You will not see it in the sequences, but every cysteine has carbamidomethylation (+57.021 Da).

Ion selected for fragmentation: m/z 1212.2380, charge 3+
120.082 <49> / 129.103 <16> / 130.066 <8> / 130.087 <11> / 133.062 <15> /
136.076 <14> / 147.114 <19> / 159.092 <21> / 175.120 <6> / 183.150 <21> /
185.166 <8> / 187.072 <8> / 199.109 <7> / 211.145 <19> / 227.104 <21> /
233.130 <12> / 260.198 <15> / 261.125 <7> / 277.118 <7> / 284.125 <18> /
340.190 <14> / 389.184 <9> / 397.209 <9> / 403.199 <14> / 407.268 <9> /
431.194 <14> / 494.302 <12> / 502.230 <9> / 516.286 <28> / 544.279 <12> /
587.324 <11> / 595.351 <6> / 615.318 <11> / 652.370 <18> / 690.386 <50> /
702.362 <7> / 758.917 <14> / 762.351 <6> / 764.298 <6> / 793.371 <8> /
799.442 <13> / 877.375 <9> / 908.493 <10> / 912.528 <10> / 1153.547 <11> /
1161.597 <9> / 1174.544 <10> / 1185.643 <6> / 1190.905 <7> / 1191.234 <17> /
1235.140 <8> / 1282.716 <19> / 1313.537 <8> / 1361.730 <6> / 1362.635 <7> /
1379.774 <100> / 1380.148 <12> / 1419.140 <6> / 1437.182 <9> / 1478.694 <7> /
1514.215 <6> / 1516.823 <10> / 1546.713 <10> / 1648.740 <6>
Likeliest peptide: LPEGFAM[+15.9949]DCEFTFEEGLEHPPSSVLFGTSFLK, firm
Modifications: oxidation on M7
Formula: C166H240N36O52S2
Intensity explained: 77%
Bonds covered: 23 of 31
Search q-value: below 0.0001
Order taken from the database: C9-E10, T12-E15, G16-E18, S22-V24
Ion assignments:
120.082	immonium F
129.103	y1-H2O
130.087	y1-NH3
147.114	y1
183.150	a2
187.072	internal EG
199.109	internal PE-CO
211.145	b2
227.104	internal PE
260.198	y2
277.118	internal EF
284.125	internal PEG
340.190	b3
397.209	b4
407.268	y3
431.194	internal PEGF
494.302	y4
502.230	internal PEGFA
516.286	a5
544.279	b5
587.324	a6
595.351	y5
615.318	b6
652.370	y6
690.386	y13^2
758.917	y14^2
762.351	b7
799.442	y7
877.375	b8
908.493	y17^2
912.528	y8
1161.597	y21^2
1174.544	y31^3
1185.643	y11
1190.905	prec-CH4SO^3
1191.234	prec-CH4SO^3 iso1
1235.140	y22^2
1282.716	y12
1313.537	b11
1379.774	y13
1437.182	y25^2
1516.823	y14

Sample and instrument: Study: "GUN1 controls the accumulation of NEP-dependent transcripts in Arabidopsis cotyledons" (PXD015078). The sample material stems from Arabidopsis thaliana. Recorded for this sample: strain: Col-0; genotype: wild type; material: seedlings (cotyledons); treatment: none (no lincomycin); time: 6 days after sowing; extract: soluble protein fraction. The protein sample was treated with trypsin for digestion. Source instrument: Q Exactive.